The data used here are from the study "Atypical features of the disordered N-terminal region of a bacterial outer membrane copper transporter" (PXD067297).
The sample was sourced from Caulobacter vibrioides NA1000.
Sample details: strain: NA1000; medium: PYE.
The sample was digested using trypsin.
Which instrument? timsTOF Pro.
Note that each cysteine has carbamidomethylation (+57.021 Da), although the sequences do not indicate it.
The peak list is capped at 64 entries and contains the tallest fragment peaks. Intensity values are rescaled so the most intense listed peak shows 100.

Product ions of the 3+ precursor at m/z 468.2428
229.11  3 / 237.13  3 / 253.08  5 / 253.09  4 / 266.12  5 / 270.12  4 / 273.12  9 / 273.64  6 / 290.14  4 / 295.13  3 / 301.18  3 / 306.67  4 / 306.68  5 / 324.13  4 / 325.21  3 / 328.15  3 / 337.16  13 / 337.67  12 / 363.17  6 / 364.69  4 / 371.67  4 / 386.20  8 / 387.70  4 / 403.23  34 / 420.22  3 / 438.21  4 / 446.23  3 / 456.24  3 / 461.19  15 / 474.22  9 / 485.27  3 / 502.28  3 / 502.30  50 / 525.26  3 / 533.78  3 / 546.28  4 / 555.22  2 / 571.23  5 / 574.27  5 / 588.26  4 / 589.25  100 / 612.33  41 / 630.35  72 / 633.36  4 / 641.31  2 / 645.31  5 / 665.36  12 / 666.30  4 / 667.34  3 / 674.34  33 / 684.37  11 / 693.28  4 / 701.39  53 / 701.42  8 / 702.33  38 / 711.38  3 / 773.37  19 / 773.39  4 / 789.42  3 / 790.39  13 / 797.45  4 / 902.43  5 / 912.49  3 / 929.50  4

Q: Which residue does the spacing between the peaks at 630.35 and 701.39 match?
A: The gap is 71.04, which matches alanine (A), residue mass 71.04.

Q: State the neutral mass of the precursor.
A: 1401.707 Da, where the mass equals 3 times (m/z − 1.00728).

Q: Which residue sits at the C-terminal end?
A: Arginine, written R.

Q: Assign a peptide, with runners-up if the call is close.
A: GAHAHDIAQVLDR (99%)

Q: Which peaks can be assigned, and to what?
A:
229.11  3 ? / 237.13  3 ? / 253.08  5 ? / 253.09  4 int HD / 266.12  5 b3 / 270.12  4 ? / 273.12  9 y2-NH3 / 273.64  6 ? / 290.14  4 y2 / 295.13  3 ? / 301.18  3 ? / 306.67  4 ? / 306.68  5 y5-H2O^2+ / 324.13  4 int AHD / 325.21  3 ? / 328.15  3 ? / 337.16  13 b4 / 337.67  12 ? / 363.17  6 ? / 364.69  4 ? / 371.67  4 ? / 386.20  8 y3-NH3 / 387.70  4 ? / 403.23  34 y3 / 420.22  3 ? / 438.21  4 ? / 446.23  3 a5 / 456.24  3 y8-H2O^2+ / 461.19  15 int HAHD / 474.22  9 b5 / 485.27  3 y4-NH3 / 502.28  3 ? / 502.30  50 y4 / 525.26  3 ? / 533.78  3 y9^2+ / 546.28  4 ? / 555.22  2 ? / 571.23  5 b6-H2O / 574.27  5 ? / 588.26  4 ? / 589.25  100 b6 / 612.33  41 ? / 630.35  72 y5 / 633.36  4 ? / 641.31  2 ? / 645.31  5 ? / 665.36  12 ? / 666.30  4 ? / 667.34  3 ? / 674.34  33 a7 / 684.37  11 y6-NH3 / 693.28  4 ? / 701.39  53 y6 / 701.42  8 ? / 702.33  38 b7 / 711.38  3 ? / 773.37  19 b8 / 773.39  4 ? / 789.42  3 ? / 790.39  13 ? / 797.45  4 y7-NH3 / 902.43  5 ? / 912.49  3 ? / 929.50  4 y8